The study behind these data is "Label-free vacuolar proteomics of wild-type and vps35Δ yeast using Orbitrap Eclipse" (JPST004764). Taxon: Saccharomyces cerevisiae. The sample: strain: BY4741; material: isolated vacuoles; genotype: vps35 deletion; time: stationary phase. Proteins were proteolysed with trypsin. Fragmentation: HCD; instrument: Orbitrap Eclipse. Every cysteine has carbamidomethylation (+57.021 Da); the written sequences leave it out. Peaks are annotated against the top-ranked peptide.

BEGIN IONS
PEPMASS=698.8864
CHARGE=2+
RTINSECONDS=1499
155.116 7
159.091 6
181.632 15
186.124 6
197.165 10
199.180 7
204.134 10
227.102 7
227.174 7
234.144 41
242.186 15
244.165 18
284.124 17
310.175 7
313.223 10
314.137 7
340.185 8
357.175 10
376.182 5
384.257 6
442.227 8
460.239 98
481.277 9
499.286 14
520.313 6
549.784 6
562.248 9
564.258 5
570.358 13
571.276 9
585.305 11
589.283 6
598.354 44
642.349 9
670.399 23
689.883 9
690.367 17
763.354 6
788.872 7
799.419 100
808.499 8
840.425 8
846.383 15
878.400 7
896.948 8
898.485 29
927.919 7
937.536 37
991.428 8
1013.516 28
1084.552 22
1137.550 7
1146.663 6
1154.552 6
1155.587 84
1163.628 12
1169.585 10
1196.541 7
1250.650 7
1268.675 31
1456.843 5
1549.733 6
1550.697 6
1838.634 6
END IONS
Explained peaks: 234.144 y2 +SK | 460.239 y4 +PE | 589.283 y5 +E | 799.419 y7 +PL | 898.485 y8 +V | 1013.516 y9 +D | 1084.552 y10 +A | 1155.587 y11 +A | 1268.675 y12 +L | 242.186 b2 +KL | 313.223 b3 +A | 384.257 b4 +A | 499.286 b5 +D | 598.354 b6 +V | 808.499 b8 +PL | 937.536 b9 +E | 1163.628 b11 +PE | 1250.650 b12 +S | 442.227 y4-H2O | 571.276 y5-H2O | 481.277 b5-H2O | 570.358 a6 | 689.883 prec-H2O++ | 690.367 prec-NH3++ | 227.102 int. EP | 314.137 int. PES | 340.185 int. PLE | 357.175 int. AADV
Suggested sequence: KLAADVPLEPESK
P(correct): 99%
Modifications: none
Elemental formula: C62H105N15O21
Mass error: -1.9 ppm
Bond coverage: 10 of 12
Protein match: Reticulon-like protein 1 (RTN1, Q04947)
Protein positions: 235-247
Protein's organism: Saccharomyces cerevisiae
Neutral mass: 1395.758 Da
Peptide ends: one end was not made by the enzyme
Order not shown by the fragments: P7-L8, P10-E11